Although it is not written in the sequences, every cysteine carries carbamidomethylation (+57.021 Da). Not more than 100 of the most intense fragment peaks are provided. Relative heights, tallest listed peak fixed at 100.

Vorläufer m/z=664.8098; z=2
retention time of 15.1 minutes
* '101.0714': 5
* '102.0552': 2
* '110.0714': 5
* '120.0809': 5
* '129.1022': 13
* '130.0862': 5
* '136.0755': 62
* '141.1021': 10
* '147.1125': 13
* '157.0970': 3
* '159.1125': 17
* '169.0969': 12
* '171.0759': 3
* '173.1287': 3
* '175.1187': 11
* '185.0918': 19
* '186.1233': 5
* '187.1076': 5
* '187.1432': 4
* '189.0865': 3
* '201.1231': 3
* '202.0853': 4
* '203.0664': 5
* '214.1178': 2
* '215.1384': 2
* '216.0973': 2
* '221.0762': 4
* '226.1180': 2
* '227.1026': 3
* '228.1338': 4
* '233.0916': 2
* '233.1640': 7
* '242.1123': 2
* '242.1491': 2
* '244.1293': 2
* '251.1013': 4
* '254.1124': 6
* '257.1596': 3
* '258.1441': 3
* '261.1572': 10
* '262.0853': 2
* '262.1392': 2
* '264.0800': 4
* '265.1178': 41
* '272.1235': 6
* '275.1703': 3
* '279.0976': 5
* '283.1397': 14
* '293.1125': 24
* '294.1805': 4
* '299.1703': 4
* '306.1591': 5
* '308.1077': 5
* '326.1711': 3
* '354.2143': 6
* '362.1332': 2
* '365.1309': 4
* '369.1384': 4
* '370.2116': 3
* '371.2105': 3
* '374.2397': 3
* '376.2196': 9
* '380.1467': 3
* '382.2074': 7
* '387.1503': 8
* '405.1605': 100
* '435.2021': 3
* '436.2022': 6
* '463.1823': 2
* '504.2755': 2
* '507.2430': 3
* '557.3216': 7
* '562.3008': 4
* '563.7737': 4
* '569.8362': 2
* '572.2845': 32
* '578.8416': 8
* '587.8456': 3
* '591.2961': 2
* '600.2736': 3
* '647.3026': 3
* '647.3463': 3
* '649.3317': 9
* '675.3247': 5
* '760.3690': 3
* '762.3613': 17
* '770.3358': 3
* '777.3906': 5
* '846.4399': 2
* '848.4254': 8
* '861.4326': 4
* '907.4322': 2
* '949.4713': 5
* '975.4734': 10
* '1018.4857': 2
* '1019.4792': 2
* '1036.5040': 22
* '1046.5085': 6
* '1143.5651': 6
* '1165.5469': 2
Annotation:
136.0755 → Imm-Y
265.1178 → a2
293.1125 → b2
1036.5040 → y9
129.1022 → y1-H2O
147.1125 → y1
376.2196 → y3
649.3317 → y5
848.4254 → y7
777.3906 → y6
101.0714 → Imm-Q
949.4713 → y8
130.0862 → y1-NH3
562.3008 → y4
275.1703 → y2
258.1441 → y2-NH3
380.1467 → b3
760.3690 → y6-NH3
257.1596 → y2-H2O
1165.5469 → y10
362.1332 → b3-H2O
1019.4792 → y9-NH3
1018.4857 → y9-H2O
102.0552 → Imm-E
463.1823 → b4-H2O
Match: YESTAQSWTQK - 0.99
Mass error: +0.5 ppm
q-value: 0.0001
Precursor neutral mass: 1327.605 Da
Order taken from the database: none
Looks chimeric with: SVPANVSGEDINK, 2+, precursor 665.34. Ions: b2 187.1076, y2 261.1572, y3 374.2397, y7 762.3613, y8 861.4326, y9 975.4734, y10 1046.5085, y11 1143.5651

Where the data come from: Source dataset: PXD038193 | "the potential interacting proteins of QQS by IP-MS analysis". The sample derives from Arabidopsis thaliana. Sample details: material: anthers; time: flower stage 12-15; genotype: QQS overexpression (35S:QQS-Flag); extract: anti-FLAG immunoprecipitation. The peptides come from proteins digested with trypsin. Instrument used: LTQ. Fragmentation used: HCD.